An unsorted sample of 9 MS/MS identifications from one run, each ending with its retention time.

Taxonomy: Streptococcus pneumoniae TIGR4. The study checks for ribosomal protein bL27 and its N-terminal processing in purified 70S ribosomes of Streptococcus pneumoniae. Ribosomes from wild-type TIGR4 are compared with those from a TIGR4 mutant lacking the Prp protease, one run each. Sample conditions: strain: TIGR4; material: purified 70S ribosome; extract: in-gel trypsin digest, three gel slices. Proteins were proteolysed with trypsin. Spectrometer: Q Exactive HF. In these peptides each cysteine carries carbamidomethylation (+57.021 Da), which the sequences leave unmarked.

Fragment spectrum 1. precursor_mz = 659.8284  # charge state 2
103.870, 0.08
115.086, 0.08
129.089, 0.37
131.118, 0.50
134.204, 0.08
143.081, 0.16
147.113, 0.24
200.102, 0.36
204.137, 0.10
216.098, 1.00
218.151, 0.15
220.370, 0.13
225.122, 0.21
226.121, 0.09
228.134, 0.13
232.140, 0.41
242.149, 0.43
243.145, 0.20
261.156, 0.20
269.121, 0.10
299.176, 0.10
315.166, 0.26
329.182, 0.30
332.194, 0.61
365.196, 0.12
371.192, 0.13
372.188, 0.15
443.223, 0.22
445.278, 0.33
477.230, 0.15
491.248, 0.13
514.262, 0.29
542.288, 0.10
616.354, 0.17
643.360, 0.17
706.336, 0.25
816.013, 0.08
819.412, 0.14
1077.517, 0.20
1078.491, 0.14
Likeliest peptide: LQEELTNTENK [secure]
What each peak is:
y1 147.113
b2-NH3 225.122
b2 242.149
y2-H2O 243.145
y2 261.156
internal LTN 329.182
b3 371.192
y3-H2O 372.188
y4 491.248
y6 706.336
y7 819.412
y9 1077.517
Recorded at 36.6 min

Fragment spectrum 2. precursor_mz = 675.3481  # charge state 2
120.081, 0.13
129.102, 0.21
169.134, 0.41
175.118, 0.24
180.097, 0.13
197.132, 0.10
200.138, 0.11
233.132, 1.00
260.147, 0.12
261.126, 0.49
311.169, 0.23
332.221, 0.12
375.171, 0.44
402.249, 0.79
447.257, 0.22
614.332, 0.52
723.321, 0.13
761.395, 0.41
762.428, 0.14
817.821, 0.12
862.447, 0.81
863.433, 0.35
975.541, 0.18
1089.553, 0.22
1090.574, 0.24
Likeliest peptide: M[+15.9949]INITFPDGAVR [secure]
What each peak is:
imm(F) 120.081
y1 175.118
a2 233.132
b2 261.126
b3 375.171
y4 402.249
y6 614.332
y7 761.395
y8 862.447
y9 975.541
y10 1089.553
Recorded at 66.0 min

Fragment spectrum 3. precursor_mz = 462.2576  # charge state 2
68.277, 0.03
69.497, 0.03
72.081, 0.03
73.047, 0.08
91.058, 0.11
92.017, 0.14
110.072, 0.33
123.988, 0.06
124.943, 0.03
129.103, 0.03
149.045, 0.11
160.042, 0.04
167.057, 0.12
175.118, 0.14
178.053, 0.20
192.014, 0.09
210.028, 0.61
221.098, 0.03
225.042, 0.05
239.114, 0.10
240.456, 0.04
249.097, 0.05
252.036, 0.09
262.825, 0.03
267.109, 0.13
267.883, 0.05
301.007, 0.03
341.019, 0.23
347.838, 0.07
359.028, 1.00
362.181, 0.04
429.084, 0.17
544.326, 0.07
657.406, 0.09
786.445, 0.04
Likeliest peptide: HEIGAAAVR [secure]
What each peak is:
imm(V) 72.081
imm(H) 110.072
y1 175.118
a2 239.114
b2-H2O 249.097
b2 267.109
b3-H2O 362.181
y6 544.326
y7 657.406
y8 786.445
Recorded at 19.3 min

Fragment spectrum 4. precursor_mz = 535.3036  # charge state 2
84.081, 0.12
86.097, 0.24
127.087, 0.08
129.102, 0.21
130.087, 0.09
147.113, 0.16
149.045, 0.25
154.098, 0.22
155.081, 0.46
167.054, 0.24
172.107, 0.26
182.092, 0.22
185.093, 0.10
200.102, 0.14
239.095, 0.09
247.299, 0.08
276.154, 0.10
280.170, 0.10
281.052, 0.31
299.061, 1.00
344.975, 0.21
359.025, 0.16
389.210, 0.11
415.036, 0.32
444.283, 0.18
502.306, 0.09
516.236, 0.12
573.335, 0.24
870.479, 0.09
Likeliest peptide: QAPSIALGNAK [secure]
What each peak is:
imm(K-NH3) 84.081
imm(L/I) 86.097
y1-H2O 129.102
y1-NH3 130.087
y1 147.113
a2 172.107
b2-H2O 182.092
b2 200.102
y4 389.210
y5 502.306
y6 573.335
Recorded at 44.6 min

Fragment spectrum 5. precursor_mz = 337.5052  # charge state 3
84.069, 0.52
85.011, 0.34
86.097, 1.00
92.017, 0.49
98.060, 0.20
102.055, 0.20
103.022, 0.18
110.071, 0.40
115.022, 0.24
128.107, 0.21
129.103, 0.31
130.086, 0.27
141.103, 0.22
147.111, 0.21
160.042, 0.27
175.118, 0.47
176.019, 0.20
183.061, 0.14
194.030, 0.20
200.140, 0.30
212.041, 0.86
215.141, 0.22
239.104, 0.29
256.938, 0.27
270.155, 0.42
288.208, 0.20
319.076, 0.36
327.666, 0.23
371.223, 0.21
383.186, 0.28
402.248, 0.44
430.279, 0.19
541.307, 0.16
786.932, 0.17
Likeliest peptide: NLEDHNIR [secure]
What each peak is:
imm(L/I) 86.097
imm(E) 102.055
imm(H) 110.071
y1 175.118
a2 200.140
y4(2+) 270.155
y2 288.208
y5(2+) 327.666
y6-H2O(2+) 383.186
y3 402.248
Recorded at 22.7 min

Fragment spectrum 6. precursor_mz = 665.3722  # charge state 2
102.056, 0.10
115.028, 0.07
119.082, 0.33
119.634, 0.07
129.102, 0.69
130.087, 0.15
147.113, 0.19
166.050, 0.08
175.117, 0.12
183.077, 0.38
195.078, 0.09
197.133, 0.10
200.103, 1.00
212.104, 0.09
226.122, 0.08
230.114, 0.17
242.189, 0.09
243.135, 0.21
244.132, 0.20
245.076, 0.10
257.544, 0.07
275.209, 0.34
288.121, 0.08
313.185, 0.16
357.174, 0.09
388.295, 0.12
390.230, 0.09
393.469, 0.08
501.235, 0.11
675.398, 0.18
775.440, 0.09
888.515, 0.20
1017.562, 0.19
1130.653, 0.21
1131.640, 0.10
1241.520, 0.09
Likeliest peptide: AQLENVSAELKK [secure]
What each peak is:
imm(E) 102.056
y1-H2O 129.102
y1-NH3 130.087
y1 147.113
b2-NH3 183.077
b2 200.103
internal LK 242.189
internal LE 243.135
y2 275.209
internal SAE 288.121
b3 313.185
internal LEN 357.174
y3 388.295
y6 675.398
y8 888.515
y9 1017.562
y10 1130.653
Recorded at 48.5 min

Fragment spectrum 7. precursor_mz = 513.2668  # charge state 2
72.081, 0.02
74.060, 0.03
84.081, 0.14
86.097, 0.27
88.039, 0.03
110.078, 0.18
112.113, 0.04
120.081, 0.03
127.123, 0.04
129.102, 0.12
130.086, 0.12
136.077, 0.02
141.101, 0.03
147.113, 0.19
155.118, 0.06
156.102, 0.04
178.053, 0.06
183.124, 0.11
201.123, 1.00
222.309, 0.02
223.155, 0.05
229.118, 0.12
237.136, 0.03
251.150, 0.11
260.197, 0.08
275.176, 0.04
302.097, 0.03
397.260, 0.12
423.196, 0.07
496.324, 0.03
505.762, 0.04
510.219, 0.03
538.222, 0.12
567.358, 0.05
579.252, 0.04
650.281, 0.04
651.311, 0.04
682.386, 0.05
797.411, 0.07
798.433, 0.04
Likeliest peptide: DLDDAVHIK [secure]
What each peak is:
imm(V) 72.081
imm(K-NH3) 84.081
imm(L/I) 86.097
a1 88.039
y1-H2O 129.102
y1-NH3 130.086
y1 147.113
a2 201.123
internal HI-CO 223.155
b2 229.118
internal VH 237.136
internal HI 251.150
y2 260.197
internal DDA 302.097
y3 397.260
internal DAVH 423.196
y4 496.324
y5 567.358
y6 682.386
y7 797.411
Recorded at 47.7 min

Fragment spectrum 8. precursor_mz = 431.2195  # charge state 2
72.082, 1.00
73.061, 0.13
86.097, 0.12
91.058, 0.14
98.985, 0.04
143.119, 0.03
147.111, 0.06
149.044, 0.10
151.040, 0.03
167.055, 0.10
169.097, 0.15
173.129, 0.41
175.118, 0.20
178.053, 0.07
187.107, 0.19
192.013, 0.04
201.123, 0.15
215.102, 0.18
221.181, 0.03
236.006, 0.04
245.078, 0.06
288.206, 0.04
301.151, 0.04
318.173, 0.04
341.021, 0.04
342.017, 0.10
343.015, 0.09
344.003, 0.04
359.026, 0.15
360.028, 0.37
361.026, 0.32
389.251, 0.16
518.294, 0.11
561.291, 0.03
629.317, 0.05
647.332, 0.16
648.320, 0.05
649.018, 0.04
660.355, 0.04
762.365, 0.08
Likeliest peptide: VDEETLR [secure]
What each peak is:
imm(V) 72.082
imm(L/I) 86.097
y1 175.118
a2 187.107
b2 215.102
internal DE 245.078
y2 288.206
y3 389.251
y4 518.294
y5-H2O 629.317
y5 647.332
y6 762.365
Recorded at 21.4 min

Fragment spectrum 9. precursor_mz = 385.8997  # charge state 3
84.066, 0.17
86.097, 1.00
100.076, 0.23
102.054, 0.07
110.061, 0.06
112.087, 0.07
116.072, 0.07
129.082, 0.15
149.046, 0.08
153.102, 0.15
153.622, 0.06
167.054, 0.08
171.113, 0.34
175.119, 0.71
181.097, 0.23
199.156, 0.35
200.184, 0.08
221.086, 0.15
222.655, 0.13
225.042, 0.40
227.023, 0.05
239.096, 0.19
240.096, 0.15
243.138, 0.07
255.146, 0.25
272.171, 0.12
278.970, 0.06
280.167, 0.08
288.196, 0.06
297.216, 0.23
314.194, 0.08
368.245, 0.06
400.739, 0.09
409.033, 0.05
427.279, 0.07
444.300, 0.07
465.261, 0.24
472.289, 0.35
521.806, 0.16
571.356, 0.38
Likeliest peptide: IIEQLDLRR [secure]
What each peak is:
imm(L/I) 86.097
imm(E) 102.054
imm(R-NH3) 112.087
y1 175.119
y3(2+) 222.655
y4(2+) 280.167
y2-NH3 314.194
y6(2+) 400.739
y3-NH3 427.279
y3 444.300
y7(2+) 465.261
y8(2+) 521.806
Recorded at 52.5 min